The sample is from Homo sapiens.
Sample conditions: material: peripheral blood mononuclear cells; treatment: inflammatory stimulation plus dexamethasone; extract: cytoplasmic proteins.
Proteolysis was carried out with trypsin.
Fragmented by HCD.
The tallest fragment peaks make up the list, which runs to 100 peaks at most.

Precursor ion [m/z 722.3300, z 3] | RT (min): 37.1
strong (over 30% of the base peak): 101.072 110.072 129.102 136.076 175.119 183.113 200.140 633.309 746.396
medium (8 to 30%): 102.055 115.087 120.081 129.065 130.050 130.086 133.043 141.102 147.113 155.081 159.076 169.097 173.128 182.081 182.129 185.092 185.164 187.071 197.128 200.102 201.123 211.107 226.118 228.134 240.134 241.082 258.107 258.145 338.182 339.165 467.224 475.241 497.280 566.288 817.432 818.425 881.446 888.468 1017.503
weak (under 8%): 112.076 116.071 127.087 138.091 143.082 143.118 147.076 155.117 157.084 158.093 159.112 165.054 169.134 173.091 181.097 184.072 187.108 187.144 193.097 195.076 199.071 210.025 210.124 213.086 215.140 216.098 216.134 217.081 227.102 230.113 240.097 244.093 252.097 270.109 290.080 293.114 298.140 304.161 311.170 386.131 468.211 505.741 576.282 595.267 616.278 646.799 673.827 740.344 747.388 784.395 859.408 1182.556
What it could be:
  QVQEVSSDGGC[+57.0215]EAALGTHYR as its M+1 isotope [good, 90%]
Modified residues: carbamidomethylation on C11
Theoretical neutral mass: 2162.9651 Da
Backbone bonds with an ion: 10 of 19
Precursor neutral mass: 2163.968 Da (M+1 peak)
Fragment assignments: 101.072 = a_1, 102.055 = imm E, 110.072 = imm H, 133.043 = imm C(cam), 136.076 = imm Y, 158.093 = y_1-NH3, 175.119 = y_1, 200.140 = a_2, 210.124 = b_2-H2O, 211.107 = b_2-NH3, 228.134 = b_2, 338.182 = y_2, 339.165 = b_3-NH3, 467.224 = b_4-H2O, 468.211 = b_4-NH3, 475.241 = y_3, 566.288 = b_5-H2O, 576.282 = y_4, 616.278 = y_5-NH3, 633.309 = y_5, 746.396 = y_6, 817.432 = y_7, 888.468 = y_8, 1017.503 = y_9